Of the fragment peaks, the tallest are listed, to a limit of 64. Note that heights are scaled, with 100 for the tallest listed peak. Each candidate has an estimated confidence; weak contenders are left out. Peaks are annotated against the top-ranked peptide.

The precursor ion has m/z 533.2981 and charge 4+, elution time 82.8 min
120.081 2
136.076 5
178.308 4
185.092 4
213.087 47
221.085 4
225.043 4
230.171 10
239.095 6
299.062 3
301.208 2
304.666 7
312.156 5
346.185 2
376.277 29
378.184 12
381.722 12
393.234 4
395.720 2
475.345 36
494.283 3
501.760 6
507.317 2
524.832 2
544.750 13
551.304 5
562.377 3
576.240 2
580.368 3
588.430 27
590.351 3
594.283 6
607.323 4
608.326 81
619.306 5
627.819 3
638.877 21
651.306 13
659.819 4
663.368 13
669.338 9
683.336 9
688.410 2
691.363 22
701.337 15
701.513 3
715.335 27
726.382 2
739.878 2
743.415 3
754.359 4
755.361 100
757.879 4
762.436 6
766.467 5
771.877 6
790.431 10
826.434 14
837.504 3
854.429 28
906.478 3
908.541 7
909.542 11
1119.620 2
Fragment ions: 136.076 (imm. Y) | 230.171 (tag ion) | 376.277 (y1) | 393.234 (b1) | 475.345 (y2) | 494.283 (b2) | 551.304 (b3) | 576.240 (internal PD(+21.98)VNQ) | 588.430 (y3) | 590.351 (y8^2) | 608.326 (b4) | 638.877 (y9^2) | 688.410 (y10^2) | 691.363 (b5-CH4SO) | 701.513 (y4) | 755.361 (b5) | 790.431 (b6-CH4SO) | 826.434 (a6) | 854.429 (b6)
Assignment: (+229.16)-YTGGM(+15.99)VPDVNQIIVK(+229.16) plus a sodium ion in place of a proton (+21.982 Da), site not determined
Chance of being right: 90%
Next best: none in contention
Precursor neutral mass: 2129.163 Da

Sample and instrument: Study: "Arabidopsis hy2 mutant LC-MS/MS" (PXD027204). This sample is of Arabidopsis thaliana origin. Recorded for this sample: strain: Col-4; material: seedlings; genotype: wild type; medium: half-strength Murashige and Skoog, 1% sucrose, agar; fraction: 5. The protease here was trypsin. Peptides were fragmented with HCD and the spectra were recorded on Orbitrap Fusion Lumos.